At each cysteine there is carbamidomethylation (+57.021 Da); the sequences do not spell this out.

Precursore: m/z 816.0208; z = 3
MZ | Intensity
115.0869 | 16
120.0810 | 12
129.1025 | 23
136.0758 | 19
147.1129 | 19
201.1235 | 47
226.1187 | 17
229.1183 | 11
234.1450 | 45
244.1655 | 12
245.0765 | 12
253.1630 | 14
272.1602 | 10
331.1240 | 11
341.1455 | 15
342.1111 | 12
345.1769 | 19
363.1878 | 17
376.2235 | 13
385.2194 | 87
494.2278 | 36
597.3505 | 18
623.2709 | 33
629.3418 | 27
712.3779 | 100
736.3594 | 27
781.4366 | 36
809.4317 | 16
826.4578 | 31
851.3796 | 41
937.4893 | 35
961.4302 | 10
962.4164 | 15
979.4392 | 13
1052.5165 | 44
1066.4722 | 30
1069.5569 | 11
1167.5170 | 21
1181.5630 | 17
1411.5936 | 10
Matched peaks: 147.1129 y1 +K, 1167.5170 b10, 129.1025 y1-H2O, 253.1630 b2-NH3
Candidate: RISM[Oxidation]VSM[Oxidation]NSEESAESERNDDK (60%)

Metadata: Species listed for the study: Spodoptera frugiperda and Trichoplusia ni. Recorded for this sample: strain: Sf21; material: cells; extract: tryptic peptides, high pH reversed-phase prefractionated; method: MaxQuant Andromeda peak list, HCD FTMS. The peptides come from proteins digested with trypsin. Fragment m/z values are singly charged equivalents where a charge could be assigned, and as recorded otherwise.